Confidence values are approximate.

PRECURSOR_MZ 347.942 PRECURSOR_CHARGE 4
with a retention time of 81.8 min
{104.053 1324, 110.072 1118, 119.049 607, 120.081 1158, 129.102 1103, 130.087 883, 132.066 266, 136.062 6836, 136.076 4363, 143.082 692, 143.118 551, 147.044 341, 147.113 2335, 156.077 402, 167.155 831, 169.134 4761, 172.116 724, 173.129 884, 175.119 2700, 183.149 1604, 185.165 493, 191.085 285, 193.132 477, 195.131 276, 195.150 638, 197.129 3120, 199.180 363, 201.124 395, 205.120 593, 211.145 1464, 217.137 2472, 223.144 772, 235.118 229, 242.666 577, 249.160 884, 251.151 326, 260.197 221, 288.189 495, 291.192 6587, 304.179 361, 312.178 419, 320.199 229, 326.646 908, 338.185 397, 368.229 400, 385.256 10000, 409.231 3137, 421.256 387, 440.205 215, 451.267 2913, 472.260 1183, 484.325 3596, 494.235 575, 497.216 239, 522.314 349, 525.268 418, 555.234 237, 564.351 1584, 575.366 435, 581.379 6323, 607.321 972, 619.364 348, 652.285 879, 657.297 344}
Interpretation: YLHENLPLPHR
Match confidence: confident, 99%
Other possibilities: none in contention
Modifications: none | Monoisotopic mass: 1387.7361 Da | Explained intensity: 16% | Bonds covered: 6 of 10 | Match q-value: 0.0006 | From protein: Delta-1-pyrroline-5-carboxylate synthase (ALDH18A1, A0A8V0X9K4) | Residues: 809-819 | Organism: Gallus gallus | Neutral mass: 1387.739 Da
Peak identities:
110.072	imm. H
136.076	imm. Y
175.119	y1
205.120	y3²⁺
249.160	a2
312.178	y2
409.231	y3
522.314	y4
619.364	y5
657.297	b5

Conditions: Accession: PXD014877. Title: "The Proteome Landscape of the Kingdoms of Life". Experimental condition: organism: Gallus gallus; fraction: high-pH fraction 7. Proteins were cut into peptides with trypsin. Setup: Q Exactive, HCD.